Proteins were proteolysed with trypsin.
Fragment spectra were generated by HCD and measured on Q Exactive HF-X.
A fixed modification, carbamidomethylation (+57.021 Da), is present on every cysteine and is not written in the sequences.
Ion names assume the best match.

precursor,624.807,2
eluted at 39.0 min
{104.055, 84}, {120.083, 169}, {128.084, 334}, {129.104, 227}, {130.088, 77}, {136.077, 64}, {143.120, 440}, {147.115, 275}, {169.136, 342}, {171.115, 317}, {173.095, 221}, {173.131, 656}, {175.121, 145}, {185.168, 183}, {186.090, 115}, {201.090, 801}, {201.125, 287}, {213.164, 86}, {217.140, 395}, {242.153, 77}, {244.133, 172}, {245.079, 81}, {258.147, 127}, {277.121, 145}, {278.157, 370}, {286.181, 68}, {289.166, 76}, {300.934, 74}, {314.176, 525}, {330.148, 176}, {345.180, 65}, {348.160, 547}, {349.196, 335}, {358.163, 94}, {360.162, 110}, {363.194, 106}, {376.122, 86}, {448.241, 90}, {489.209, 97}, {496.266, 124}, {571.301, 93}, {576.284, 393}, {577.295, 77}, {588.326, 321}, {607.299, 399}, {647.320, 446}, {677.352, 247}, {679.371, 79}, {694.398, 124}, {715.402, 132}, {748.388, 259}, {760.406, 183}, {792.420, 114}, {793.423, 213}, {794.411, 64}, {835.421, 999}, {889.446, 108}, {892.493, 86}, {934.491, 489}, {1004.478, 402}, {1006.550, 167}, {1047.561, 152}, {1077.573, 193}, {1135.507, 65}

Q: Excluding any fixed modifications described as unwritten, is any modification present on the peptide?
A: Nope.

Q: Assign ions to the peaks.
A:
647.320,y6
1004.478,y9
217.140,a2
576.284,y5
760.406,y7
175.121,y1
360.162,b3
889.446,y8
489.209,b4
104.055,Imm-M
289.166,y2

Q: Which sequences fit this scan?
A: LMDELAGTENR 99%
Probably co-isolated: AEIVSATQAAMR, charge 2, m/z 624.33; its peaks: b2 201.090, b3 314.176, y4 448.241, y6 677.352, y7 748.388, y8 835.421, y9 934.491